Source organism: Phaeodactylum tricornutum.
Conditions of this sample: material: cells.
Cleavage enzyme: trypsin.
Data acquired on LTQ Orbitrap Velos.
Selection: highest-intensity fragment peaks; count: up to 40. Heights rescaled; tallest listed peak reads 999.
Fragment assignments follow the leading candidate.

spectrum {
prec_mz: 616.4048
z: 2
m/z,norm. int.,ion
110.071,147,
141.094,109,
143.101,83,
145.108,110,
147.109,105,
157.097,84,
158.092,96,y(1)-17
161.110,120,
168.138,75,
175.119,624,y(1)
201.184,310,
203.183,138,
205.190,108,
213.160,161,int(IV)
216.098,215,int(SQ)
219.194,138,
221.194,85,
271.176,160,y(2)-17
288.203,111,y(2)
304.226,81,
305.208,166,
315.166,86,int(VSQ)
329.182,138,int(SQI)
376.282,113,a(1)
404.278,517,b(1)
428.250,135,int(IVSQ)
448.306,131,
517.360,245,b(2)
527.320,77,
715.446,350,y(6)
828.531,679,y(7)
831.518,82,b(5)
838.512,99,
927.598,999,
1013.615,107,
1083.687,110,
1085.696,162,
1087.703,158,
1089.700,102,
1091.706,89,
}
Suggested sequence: [+304.2054]-VIVSQIIR - 0.99
PTMs: an iTRAQ 8-plex tag on the N-terminus
Chemical formula: C49[13C]7H102N15[15N]O14
Share of listed intensity explained: 49%
From protein: DNA-directed RNA polymerase subunit beta (rpoB, A0T0D7)
Residues: 117-124
Precursor neutral mass: 1230.795 Da
Order not shown by the fragments: V3-Q5